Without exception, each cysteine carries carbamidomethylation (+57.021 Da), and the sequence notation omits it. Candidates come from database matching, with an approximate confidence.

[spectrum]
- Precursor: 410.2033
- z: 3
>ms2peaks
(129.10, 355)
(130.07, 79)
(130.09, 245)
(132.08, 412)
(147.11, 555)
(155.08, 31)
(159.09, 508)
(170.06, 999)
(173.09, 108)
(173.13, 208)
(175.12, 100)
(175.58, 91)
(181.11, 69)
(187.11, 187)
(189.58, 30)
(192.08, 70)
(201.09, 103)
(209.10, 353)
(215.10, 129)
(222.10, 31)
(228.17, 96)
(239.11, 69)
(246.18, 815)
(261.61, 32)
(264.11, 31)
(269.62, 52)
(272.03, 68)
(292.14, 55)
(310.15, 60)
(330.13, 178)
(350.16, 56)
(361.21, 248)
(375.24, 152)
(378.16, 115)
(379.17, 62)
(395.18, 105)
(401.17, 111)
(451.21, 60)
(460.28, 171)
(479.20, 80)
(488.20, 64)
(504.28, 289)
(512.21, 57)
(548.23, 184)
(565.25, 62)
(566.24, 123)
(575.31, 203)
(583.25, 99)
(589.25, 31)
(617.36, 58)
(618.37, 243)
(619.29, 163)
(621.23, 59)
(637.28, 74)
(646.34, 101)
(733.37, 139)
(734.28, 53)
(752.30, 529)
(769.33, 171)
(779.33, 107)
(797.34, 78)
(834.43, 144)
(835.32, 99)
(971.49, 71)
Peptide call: WAHTSADVDVK
Match confidence: very high, 99%
Modifications: none; Chemical formula: C54H81N15O18; Calculated mass: 1227.5884 Da; Error: -0.3 ppm; Explained intensity: 43%; Bond coverage: 9 of 10; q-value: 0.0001; Taxon: Trichoplusia ni; Residues the ladder does not order: W1-A2
Peak assignments: {"y1": 147.11, "y2": 246.18, "y3": 361.21, "y3²⁺": 181.11, "y4": 460.28, "y5": 575.31, "y6": 646.34, "y7": 733.37, "y8": 834.43, "y9": 971.49, "b3": 395.18, "b5²⁺": 292.14, "b7": 769.33, "y1-H2O": 129.10, "y1-NH3": 130.09, "y2-H2O": 228.17, "b5-H2O": 565.25, "internal AHT": 310.15, "internal DVD": 330.13, "internal ADVD": 401.17, "imm W": 159.09}

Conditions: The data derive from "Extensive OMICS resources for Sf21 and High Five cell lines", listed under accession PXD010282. The study's record names Spodoptera frugiperda and Trichoplusia ni. Recorded for this sample: strain: High Five; material: cells; extract: tryptic peptides, high pH reversed-phase prefractionated; method: MaxQuant Andromeda peak list, HCD FTMS. The digesting enzyme was trypsin. Charge deconvolution was applied to those fragments whose charge was readable.